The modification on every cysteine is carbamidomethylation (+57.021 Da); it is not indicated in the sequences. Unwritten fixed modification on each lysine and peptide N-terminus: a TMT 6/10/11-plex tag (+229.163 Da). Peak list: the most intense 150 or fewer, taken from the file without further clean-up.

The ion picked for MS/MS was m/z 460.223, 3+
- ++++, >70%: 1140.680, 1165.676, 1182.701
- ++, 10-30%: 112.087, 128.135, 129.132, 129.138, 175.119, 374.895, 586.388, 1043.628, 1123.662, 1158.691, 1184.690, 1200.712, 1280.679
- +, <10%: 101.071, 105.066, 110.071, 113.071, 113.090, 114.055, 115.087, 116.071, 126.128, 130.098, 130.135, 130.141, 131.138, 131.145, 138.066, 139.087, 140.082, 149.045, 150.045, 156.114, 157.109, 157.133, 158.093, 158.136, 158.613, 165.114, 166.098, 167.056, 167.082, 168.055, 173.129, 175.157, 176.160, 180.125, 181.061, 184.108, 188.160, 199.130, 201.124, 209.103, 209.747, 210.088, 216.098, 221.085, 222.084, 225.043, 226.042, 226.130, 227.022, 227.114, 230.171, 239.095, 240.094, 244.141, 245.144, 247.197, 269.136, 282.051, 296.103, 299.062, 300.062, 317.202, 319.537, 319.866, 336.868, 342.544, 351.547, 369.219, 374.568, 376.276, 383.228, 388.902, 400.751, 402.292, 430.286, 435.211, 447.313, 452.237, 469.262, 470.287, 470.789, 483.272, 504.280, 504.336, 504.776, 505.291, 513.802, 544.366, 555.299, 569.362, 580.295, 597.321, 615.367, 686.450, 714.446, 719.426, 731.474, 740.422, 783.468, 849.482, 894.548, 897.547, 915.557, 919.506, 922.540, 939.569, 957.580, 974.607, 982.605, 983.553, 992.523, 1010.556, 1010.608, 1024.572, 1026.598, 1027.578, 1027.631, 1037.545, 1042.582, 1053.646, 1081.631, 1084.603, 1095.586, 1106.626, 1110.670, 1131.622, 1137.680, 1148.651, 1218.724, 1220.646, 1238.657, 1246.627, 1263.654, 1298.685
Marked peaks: y1+ = 175.119, b1+ = 317.202, b2+ = 430.286, b3+ = 586.388, b4+ = 714.446, b6+ = 1037.545, y1-H2O+ = 157.109, y1-NH3+ = 158.093, y2-H3PO4+ = 244.141, b3-NH3+ = 569.362, b5-H3PO4+ = 783.468, b6-H3PO4+ = 939.569, b6-H3PO4++ = 470.287, a2+ = 402.292, a4+ = 686.450, Q immonium = 101.071, R-NH3 immonium = 112.087, intact tag = 230.171, reporter ion = 126.128, reporter ion = 128.135, reporter ion = 129.132, reporter ion = 129.138, reporter ion = 130.135, reporter ion = 130.141, reporter ion = 131.138, reporter ion = 131.145, R-NH3 immonium iso1 = 113.090, y2-H3PO4+ iso1 = 245.144, b6-H3PO4++ iso1 = 470.789
Proposed sequence: SLRQS(ph)RS(ph)R, strong
Elemental formula: C46[13C]4H94N19[15N]O21P2 | Theoretical neutral mass: 1377.6482 Da | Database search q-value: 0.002 | Protein match: Serine/arginine-rich splicing factor 4 (SRSF4, Q08170) | Protein's organism: Homo sapiens | Measured neutral mass: 1377.647 Da | Order not fixed by the main ion series: S5-R6

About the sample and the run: The sample was obtained from Homo sapiens. Sorted SFTPCtdTomato+ iAEC2s on day 113; guanidinium lysis, trypsin digestion, TMT-11plex labelling, high-pH reverse-phase fractionation into 12 fractions, Fe-NTA phosphopeptide enrichment; nanoLC-MS/MS on Q Exactive HF-X with HCD. The sample: strain: SPC2 induced pluripotent stem cell line; material: iPSC-derived alveolar epithelial type 2 cells; time: day 113 of differentiation; medium: CK+DCI medium, 3D Matrigel alveolospheres. Digestion protease: trypsin. Spectrometer: Q Exactive HF-X. These are deconvoluted peaks, so an ion of higher charge, the precursor included, can appear at its 1+ m/z.